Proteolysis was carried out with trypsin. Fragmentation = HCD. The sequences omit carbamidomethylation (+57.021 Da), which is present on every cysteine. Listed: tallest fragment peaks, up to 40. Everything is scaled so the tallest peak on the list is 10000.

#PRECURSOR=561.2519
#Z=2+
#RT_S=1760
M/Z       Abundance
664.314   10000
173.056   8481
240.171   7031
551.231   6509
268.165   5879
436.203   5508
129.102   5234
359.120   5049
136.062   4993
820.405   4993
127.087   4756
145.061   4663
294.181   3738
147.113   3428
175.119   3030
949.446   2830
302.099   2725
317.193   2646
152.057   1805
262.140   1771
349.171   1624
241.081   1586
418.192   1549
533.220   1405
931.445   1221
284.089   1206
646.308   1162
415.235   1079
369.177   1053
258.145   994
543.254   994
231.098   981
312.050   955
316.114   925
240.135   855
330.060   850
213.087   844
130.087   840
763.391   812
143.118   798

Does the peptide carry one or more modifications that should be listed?
Yes. What should be reported: carbamylation on the N-terminus.

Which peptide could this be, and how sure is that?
{"[Carbamyl]-EEGVIDSSDK": 0.99}

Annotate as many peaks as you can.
{"y6": 664.314, "b1": 173.056, "y5": 551.231, "y4": 436.203, "y1-H2O": 129.102, "b3": 359.120, "y8": 820.405, "a1": 145.061, "y1": 147.113, "y9": 949.446, "b2": 302.099, "y2": 262.140, "y3": 349.171, "y4-H2O": 418.192, "y5-H2O": 533.220, "y9-H2O": 931.445, "b2-H2O": 284.089, "y6-H2O": 646.308, "y1-NH3": 130.087, "y7": 763.391}

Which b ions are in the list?
b1, b2 and b3.

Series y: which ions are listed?
y1, y2, y3, y4, y5, y6, y7, y8 and y9.

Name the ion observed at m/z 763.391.
Peak m/z 763.391 -> y7: the last 7 residues (VIDSSDK), charge 1+.

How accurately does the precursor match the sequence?
Theory gives m/z 561.2515; the error is then +0.7 ppm.